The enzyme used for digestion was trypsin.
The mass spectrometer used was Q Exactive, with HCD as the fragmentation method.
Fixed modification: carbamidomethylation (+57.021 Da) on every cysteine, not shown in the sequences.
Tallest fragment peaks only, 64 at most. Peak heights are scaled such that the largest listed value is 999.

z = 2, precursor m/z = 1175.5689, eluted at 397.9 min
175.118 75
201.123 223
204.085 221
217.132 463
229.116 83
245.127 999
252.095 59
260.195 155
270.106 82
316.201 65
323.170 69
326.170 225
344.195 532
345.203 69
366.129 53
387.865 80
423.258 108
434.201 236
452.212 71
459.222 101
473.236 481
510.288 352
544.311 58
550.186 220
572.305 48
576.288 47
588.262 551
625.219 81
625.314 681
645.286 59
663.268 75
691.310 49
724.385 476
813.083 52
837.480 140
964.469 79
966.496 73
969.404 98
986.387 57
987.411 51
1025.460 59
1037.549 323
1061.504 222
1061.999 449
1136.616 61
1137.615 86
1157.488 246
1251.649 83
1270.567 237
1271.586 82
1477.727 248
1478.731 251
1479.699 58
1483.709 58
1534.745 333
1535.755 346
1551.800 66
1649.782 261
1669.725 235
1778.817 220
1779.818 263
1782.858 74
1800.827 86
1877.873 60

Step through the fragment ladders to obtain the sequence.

The precursor appears at m/z 1175.5689 with charge 2+; its neutral mass is 2349.123 Da.

y series read C-terminus first; origin at water plus a proton (19.018):
y2 260.195: +241.177 = possibly K + L/I
y3 423.258: +163.063 = Y
y4 510.288: +87.030 = S
y5 625.314: +115.026 = a mass that would fit D
y6 724.385: +99.071 = V
y7 837.480: +113.095 = L/I
y9 1037.549: +200.069 = possibly A + E
y10 1136.616: +99.067 = V
y11 1251.649: +115.033 = D
y13 1477.727: +226.078 = possibly E + P
y14 1534.745: +57.018 = G
y15 1649.782: +115.037 = D
y16 1778.817: +129.035 = E
y17 1877.873: +99.056 = V
Last y -> MH+ (whole peptide): 472.26 = a gap of unknown composition

b ladder, starting at 1.007 for a proton, read from the N-terminus:
b2 229.116: +228.109 = possibly D + L/I, or E + V, or M + P
b3 326.170: +97.054 = P
b4 473.236: +147.066 = F
b5 572.305: +99.069 = V

From these steps alone: <228.109>PFVEDG<226.078>DV<200.069>LV<115.026>SY<241.177>. Leu and Ile weigh the same, so both are written L.

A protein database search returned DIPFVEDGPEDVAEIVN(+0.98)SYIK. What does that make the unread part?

Gap 228.109 -> DI (228.111)
Gap 226.078 -> PE (226.095)
Gap 200.069 -> AE (200.080)
Gap 115.026 -> N(+0.98) (115.027)
Gap 241.177 -> IK (241.179)
The whole peptide comes to 2349.126 Da, against 2349.123 measured.

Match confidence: 99%
Peaks accounted for: 201.123 = a2 | 217.132 = PF-CO internal | 229.116 = b2 | 245.127 = PF internal | 260.195 = y2 | 270.106 = DGP internal | 326.170 = b3 | 344.195 = PFV internal | 366.129 = N(+0.98)SY internal | 423.258 = y3 | 473.236 = b4 | 510.288 = y4 | 544.311 = a5 | 572.305 = b5 | 588.262 = PFVED internal | 625.314 = y5 | 645.286 = PFVEDG internal | 724.385 = y6 | 837.480 = y7 | 966.496 = y8 | 1037.549 = y9 | 1061.504 = y19²⁺ | 1061.999 = y19²⁺ M+1 | 1136.616 = y10 | 1251.649 = y11 | 1477.727 = y13 | 1478.731 = y13 M+1 | 1534.745 = y14 | 1535.755 = y14 M+1 | 1649.782 = y15 | 1778.817 = y16 | 1779.818 = y16 M+1 | 1877.873 = y17